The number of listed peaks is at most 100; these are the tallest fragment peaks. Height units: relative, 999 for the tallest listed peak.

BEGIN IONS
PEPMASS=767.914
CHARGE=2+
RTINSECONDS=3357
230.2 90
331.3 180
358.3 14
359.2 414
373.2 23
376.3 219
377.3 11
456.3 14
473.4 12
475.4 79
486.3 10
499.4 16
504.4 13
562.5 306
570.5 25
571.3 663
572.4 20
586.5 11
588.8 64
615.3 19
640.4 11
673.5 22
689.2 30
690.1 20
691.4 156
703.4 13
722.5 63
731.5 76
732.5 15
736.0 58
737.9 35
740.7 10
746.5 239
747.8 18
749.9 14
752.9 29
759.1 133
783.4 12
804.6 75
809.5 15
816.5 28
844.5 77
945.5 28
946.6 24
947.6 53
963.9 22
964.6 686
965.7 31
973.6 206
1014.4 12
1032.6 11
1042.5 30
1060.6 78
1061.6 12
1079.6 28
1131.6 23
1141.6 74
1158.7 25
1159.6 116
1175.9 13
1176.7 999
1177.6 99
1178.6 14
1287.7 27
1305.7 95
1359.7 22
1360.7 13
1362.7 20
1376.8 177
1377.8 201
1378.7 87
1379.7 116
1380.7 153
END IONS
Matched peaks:
376.3,y1
475.4,y2
562.5,y3
691.4,y4
804.6,y5
964.6,y6
1079.6,y7
1176.7,y8
588.8,y8++
359.2,b1
571.3,b3
731.5,b4
844.5,b5
973.6,b6
1060.6,b7
1159.6,b8
673.5,y4-H2O
947.6,y6-NH3
1158.7,y8-H2O
1042.5,b7-H2O
1141.6,b8-H2O
331.3,a1
816.5,a5
945.5,a6
1131.6,a8
759.1,p-H2O++
377.3,y1 isotope
572.4,b3 isotope
732.5,b4 isotope
965.7,y6 isotope
1177.6,y8 isotope
Peptide call: [+229.1629]-EPDC[+57.0215]LESVK[+229.1629]
Probability correct: 0.99
Elemental formula: C60[13C]8H113N13[15N]2O22S; Theoretical neutral mass: 1533.8114 Da; Protein's organism: Homo sapiens; Order not shown by the fragments: none

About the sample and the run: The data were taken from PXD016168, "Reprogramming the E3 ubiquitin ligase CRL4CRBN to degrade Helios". The sample analysed here came from Homo sapiens. Sample details: run type: fraction series; strain: Jurkat; material: cells; health: T-cell acute lymphoblastic leukemia cell line; time: 4 hours; tmt channels: vehicle (DMSO) x3, ALV1 1 µM, ALV2 1 µM; fraction: 8. The digesting enzyme was trypsin. Fragmentation: CID; instrument: Orbitrap Fusion Lumos. Fragment tolerance: 0.5 m/z.